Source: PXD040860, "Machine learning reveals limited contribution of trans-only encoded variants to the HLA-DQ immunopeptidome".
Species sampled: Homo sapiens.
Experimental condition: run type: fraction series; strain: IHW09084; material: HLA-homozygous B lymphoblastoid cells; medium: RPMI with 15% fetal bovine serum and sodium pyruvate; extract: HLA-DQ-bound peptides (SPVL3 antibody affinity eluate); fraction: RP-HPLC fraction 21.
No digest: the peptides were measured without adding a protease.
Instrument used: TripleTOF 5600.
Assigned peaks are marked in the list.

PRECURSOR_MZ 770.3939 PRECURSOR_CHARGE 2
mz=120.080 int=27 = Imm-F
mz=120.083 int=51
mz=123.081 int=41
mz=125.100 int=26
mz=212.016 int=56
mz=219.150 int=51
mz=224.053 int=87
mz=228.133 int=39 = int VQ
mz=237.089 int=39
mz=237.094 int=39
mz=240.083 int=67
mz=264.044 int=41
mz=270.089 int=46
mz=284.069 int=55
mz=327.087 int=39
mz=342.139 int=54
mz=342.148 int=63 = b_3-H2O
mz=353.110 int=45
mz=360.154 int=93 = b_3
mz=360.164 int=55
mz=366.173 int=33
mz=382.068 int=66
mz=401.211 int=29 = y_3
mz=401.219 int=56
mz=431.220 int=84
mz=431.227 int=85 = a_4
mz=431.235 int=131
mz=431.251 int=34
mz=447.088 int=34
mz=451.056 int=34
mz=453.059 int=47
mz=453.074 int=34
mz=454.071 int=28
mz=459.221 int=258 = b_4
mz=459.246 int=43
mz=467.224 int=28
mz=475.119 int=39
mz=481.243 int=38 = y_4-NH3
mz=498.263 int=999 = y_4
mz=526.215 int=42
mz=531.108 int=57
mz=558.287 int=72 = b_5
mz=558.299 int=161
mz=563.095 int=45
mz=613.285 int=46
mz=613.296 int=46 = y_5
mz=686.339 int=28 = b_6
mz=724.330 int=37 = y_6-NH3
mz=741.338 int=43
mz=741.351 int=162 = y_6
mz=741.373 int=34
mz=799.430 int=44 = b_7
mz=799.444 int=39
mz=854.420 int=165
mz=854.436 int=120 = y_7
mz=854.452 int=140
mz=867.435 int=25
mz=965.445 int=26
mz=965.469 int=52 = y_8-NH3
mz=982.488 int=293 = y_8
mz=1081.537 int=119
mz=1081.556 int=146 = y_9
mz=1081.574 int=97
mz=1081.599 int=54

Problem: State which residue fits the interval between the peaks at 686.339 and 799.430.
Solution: The residue matching the gap of 113.091 is leucine or isoleucine (L/I), residue mass 113.084.

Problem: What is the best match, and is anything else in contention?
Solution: (pyro)-QTFVVQLQDPREP
Confidence: 0.99

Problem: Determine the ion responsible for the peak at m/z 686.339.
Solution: The ion b_6 accounts for m/z 686.339: the first 6 residues (QTFVVQ), charge 1+.